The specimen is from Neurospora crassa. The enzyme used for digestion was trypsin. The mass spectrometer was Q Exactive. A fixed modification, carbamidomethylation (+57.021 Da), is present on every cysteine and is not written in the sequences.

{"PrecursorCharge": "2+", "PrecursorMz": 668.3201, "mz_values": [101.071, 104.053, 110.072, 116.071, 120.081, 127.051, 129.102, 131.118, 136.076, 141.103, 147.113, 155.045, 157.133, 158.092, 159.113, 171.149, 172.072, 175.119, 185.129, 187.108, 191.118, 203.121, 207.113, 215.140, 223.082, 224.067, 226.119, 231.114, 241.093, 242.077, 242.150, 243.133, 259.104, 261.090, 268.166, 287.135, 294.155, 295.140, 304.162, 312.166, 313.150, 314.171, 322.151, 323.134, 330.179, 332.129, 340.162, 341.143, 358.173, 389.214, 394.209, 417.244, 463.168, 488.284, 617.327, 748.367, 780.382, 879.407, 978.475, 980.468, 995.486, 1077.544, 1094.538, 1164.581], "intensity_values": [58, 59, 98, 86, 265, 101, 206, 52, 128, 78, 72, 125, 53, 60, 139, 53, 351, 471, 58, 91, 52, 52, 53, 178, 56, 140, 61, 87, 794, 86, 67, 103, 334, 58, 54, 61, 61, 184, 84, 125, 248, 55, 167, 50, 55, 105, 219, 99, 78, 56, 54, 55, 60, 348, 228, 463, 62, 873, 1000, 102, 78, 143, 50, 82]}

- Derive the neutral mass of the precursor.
  With 1.00728 as the proton mass, (m/z − 1.00728) × 2 = 1334.626 Da.

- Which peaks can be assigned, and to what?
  {"y8": 978.475, "y7": 879.407, "b3-H2O": 241.093, "y1": 175.119, "y6": 748.367, "b2": 172.072, "y4": 488.284, "b3": 259.104, "y5": 617.327, "b4-H2O": 340.162, "int(LE-CO)": 215.140, "y9": 1077.544, "int(SV-CO)": 159.113, "b2-NH3": 155.045, "int(MEA)": 332.129, "int(LE)": 243.133, "b4-NH3": 341.143, "int(SV)": 187.108, "b3-NH3": 242.077, "y2": 304.162, "y10": 1164.581, "b4": 358.173, "y2-NH3": 287.135, "int(MMEA)": 463.168, "y1-NH3": 158.092, "immonium M": 104.053, "int(ME)": 261.090, "int(AL)": 185.129, "y3": 417.244, "a4": 330.179, "int(EAL)": 314.171, "int(AL-CO)": 157.133}

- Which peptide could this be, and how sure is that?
  GNSVVMMEALER
Match probability: 99%